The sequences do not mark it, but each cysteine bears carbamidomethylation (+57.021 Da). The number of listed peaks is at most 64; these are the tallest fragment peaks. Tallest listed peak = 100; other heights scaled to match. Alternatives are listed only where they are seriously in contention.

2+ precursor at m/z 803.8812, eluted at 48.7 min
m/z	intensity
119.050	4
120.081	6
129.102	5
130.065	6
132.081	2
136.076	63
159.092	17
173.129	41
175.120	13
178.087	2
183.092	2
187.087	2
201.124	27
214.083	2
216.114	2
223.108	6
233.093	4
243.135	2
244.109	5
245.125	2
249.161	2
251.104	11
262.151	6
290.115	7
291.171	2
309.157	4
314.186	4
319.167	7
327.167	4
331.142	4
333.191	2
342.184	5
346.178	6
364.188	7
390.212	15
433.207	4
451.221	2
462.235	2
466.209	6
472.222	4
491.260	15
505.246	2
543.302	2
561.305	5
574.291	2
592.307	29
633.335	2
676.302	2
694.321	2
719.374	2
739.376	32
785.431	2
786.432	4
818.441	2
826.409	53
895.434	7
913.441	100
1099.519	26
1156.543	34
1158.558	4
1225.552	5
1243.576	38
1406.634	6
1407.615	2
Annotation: 175.120: y1 +R, 262.151: y2 +S, 333.191: y3 +A, 390.212: y4 +G, 491.260: y5 +T, 592.307: y6 +T, 739.376: y7 +F, 826.409: y8 +S, 913.441: y9 +S, 1099.519: y10 +W, 1156.543: y11 +G, 1243.576: y12 +S, 1406.634: y13 +Y, 201.124: b2 +SL, 364.188: b3 +Y, 451.221: b4 +S, 694.321: b6 +GW, 245.125: y2-NH3, 574.291: y6-H2O, 895.434: y9-H2O, 346.178: b3-H2O, 433.207: b4-H2O, 173.129: a2, 216.114: internal GW-CO, 223.108: internal YS-CO, 233.093: internal YS-H2O, 244.109: internal GW, 251.104: internal YS, 331.142: internal SGW, 120.081: immonium F, 136.076: immonium Y, 159.092: immonium W
Possible sequences:
1. SLYSGWSSFTTGASR (confident, 99%)
Monoisotopic mass: 1605.7423 Da
Bonds covered: 13 of 14
Measured neutral mass: 1605.748 Da

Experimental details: Sample species: Homo sapiens. Fragmentation used: HCD.